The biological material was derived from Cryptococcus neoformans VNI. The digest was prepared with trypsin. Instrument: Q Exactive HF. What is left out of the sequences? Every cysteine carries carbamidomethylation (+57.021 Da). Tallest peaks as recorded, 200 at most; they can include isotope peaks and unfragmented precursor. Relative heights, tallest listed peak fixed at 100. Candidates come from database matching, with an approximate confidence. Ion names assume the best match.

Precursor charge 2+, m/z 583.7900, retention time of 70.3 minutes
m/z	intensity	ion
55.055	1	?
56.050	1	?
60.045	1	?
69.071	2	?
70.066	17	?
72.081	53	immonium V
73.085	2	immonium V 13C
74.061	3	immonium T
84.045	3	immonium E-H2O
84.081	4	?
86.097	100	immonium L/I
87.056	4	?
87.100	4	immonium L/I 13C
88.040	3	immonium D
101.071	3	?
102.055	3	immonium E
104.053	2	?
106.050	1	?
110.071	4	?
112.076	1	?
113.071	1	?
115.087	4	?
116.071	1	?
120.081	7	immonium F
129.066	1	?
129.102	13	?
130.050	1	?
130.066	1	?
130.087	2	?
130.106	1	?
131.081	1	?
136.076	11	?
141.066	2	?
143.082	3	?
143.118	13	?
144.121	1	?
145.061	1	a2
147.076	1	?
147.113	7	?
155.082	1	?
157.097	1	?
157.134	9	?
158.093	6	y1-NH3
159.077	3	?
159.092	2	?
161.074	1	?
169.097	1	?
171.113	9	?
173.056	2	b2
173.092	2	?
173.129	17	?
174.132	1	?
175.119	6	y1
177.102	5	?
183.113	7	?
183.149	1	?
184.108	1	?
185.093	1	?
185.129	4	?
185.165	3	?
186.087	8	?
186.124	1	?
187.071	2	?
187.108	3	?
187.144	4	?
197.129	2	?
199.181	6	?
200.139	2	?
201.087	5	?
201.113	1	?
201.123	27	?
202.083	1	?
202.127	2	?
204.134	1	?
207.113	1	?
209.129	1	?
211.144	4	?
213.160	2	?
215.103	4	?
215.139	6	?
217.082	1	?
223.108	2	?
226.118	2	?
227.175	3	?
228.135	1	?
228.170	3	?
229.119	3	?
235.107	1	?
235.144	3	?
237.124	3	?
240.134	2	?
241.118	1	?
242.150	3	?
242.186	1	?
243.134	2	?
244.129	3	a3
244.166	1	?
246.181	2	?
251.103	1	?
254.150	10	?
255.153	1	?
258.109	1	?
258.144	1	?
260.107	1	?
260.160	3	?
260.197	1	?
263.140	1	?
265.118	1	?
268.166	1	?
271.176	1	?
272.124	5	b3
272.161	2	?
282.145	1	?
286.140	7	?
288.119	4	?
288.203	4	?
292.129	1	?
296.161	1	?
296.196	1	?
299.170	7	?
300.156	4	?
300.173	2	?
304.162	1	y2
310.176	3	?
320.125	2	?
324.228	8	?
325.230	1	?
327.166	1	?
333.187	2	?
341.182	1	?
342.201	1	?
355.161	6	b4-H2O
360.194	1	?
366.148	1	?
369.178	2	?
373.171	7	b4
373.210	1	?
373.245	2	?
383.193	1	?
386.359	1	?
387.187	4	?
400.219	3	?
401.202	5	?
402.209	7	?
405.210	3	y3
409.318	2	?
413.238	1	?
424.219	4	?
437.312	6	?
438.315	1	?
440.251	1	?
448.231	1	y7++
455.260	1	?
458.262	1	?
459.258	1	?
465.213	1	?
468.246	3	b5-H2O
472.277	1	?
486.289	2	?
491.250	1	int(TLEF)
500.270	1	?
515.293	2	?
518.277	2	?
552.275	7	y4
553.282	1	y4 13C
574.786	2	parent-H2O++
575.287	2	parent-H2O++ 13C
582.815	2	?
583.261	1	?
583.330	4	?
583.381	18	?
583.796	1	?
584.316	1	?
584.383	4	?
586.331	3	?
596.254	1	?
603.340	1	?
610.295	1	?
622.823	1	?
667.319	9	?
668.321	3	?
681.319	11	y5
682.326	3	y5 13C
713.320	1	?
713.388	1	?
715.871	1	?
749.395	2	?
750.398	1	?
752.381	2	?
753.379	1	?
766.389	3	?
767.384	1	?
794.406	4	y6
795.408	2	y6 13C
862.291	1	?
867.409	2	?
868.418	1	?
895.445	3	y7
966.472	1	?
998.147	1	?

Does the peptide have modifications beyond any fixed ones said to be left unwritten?
No reportable modification.

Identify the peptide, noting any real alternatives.
GDVTLEFTER (confidence 0.99)

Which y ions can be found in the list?
y1, y2, y3, y4, y5, y6 and y7.

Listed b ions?
b2, b3 and b4.

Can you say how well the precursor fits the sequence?
The computed m/z is 583.7880; the error is therefore +3.4 ppm.